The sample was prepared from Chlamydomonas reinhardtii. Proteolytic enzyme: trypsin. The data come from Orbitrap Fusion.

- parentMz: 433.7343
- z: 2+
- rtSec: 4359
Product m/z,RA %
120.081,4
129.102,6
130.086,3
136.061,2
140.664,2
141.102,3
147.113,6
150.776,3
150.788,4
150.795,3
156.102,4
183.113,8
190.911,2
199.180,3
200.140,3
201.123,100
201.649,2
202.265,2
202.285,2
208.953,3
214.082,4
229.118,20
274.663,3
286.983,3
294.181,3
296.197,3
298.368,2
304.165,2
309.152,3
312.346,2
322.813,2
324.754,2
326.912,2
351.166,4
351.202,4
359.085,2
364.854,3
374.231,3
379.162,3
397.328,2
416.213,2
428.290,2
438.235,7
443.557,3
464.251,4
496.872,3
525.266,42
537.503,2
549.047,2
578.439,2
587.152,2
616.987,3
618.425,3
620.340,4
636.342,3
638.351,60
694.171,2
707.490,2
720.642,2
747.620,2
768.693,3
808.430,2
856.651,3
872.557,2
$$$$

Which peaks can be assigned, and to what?
a2 201.123, y6 638.351, y5 525.266, b2 229.118, y4 438.235, y1-H2O 129.102, y1 147.113, immonium F 120.081, y3 351.202, y6-H2O 620.340, y1-NH3 130.086, y2 294.181, internal SSGF 379.162

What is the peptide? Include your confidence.
* DLLSSGFK 99%

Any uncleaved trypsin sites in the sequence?
None present.

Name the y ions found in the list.
y1, y2, y3, y4, y5 and y6.

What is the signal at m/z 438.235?
The peak at m/z 438.235 is assigned to y4, which represents the last 4 residues (SGFK), charge 1+.

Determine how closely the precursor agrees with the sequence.
m/z (calc) = 433.7345; error = -0.6 ppm.